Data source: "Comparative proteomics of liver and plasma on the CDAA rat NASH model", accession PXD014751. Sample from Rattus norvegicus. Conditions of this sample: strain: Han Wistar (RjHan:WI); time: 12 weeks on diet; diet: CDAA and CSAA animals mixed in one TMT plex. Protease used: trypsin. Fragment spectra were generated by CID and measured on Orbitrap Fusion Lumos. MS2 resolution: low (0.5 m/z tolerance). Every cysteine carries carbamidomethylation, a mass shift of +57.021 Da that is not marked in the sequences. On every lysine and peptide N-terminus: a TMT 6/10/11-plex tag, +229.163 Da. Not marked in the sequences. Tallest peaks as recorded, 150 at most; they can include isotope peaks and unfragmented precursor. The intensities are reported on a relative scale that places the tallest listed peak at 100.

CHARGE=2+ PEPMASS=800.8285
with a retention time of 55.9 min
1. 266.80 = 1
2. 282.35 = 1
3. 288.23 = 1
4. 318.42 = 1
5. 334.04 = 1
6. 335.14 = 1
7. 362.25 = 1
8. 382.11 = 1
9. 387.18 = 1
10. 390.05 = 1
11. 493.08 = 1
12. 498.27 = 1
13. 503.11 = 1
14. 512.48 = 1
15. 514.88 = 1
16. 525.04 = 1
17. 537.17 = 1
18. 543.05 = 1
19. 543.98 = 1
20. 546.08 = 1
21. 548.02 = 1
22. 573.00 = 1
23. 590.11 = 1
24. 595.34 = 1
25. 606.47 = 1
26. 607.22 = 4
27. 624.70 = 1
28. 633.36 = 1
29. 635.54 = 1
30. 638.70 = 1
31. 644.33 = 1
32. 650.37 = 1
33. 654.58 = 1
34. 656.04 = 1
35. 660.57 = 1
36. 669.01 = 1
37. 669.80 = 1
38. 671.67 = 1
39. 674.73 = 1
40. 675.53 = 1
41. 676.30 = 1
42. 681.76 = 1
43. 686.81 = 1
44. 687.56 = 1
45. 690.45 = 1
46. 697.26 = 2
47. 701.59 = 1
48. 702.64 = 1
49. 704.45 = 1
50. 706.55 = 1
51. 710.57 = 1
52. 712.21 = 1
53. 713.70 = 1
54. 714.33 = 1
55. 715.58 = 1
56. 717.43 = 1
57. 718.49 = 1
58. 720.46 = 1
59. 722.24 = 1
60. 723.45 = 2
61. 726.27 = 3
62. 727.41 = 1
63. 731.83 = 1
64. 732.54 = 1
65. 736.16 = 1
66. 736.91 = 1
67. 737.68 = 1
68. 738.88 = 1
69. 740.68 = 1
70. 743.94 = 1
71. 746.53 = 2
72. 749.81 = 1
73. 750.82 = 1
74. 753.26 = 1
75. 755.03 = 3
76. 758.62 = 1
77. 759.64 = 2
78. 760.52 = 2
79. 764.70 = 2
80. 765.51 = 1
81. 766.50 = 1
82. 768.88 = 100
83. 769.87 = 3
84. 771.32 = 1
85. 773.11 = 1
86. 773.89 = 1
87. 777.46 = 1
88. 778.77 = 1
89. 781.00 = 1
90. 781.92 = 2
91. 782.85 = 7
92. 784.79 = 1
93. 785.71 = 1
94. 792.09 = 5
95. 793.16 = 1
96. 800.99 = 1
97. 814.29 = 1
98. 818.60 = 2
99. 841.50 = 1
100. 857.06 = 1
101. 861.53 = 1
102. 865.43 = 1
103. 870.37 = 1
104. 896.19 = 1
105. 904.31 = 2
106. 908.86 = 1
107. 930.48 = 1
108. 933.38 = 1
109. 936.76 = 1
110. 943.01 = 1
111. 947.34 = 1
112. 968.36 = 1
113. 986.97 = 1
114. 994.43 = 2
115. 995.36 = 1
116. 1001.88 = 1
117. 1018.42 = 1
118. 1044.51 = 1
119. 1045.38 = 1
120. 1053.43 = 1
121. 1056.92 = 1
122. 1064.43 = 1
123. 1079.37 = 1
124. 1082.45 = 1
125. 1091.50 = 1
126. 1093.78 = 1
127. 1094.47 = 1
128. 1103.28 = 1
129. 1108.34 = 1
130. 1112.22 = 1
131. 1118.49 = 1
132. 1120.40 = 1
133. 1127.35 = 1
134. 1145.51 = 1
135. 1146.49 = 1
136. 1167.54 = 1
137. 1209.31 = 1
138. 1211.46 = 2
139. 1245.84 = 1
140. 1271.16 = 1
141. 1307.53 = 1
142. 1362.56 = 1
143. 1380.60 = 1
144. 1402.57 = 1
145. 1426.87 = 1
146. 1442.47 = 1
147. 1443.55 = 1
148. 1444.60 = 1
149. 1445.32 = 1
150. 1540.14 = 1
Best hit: CM[Oxidation]CPAENTGCR (prob. 90%)
Formula: C57[13C]4H102N19[15N]O22S4
Theoretical neutral mass: 1599.6465 Da
Matched intensity: 5%
Protein match: Fibulin-5 (Fbln5, Q9WVH8)
Protein positions: 332-342
Taxon: Rattus norvegicus
Neutral mass: 1599.642 Da
Annotated peaks: {"607.22": "y5", "792.09": "precursor-H2O++", "994.43": "b6", "995.36": "b6 isotope"}